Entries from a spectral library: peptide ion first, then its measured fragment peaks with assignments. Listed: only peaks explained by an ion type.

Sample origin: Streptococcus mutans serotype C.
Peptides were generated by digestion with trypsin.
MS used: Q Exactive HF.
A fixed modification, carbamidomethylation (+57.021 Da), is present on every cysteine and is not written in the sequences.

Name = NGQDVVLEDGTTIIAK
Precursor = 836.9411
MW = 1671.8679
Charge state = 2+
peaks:
{1060.588, 100} [y10]
{1159.655, 95} [y11]
{415.157, 61} [b4]
{947.497, 56} [y9]
{818.458, 42} [y8]
{398.129, 42} [b4-NH3]
{300.131, 41} [b3]
{331.233, 41} [y3]
{283.103, 36} [b3-NH3]
{703.431, 35} [y7]
{129.103, 31} [y1-H2O]
{147.113, 27} [y1]
{186.087, 15} [GQ internal]
{1258.720, 15} [y12]
{218.149, 14} [y2]
{497.203, 14} [b5-NH3]
{301.114, 14} [GQD internal]
{172.071, 14} [b2]
{514.225, 13} [b5]
{397.146, 12} [b4-H2O]
{496.217, 11} [b5-H2O]
{596.270, 11} [b6-NH3]
{213.160, 9} [VL internal]
{244.091, 9} [QD internal]
Confidence in the match: 99%

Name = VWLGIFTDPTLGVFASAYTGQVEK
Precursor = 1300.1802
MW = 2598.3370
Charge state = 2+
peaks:
{1667.861, 100} [y16]
{1356.679, 52} [y13]
{286.155, 48} [b2]
{456.259, 44} [b4]
{1200.595, 42} [y11]
{824.409, 26} [y7]
{1053.505, 26} [y10]
{982.476, 25} [y9]
{661.344, 23} [y6]
{569.341, 20} [b5]
{541.346, 17} [a5]
{2030.961, 17} [y19]
{560.301, 17} [y5]
{1883.921, 16} [y18]
{357.193, 10} [WLG internal]
{399.241, 10} [b3]
{895.446, 9} [y8]
{1782.884, 9} [y17]
{428.264, 9} [a4]
{284.197, 8} [LGI internal]
{258.159, 8} [a2]
{1650.830, 6} [y16-NH3]
{270.181, 6} [LGV internal]
{716.411, 5} [b6]
{300.168, 5} [WL internal]
Confidence in the match: 99%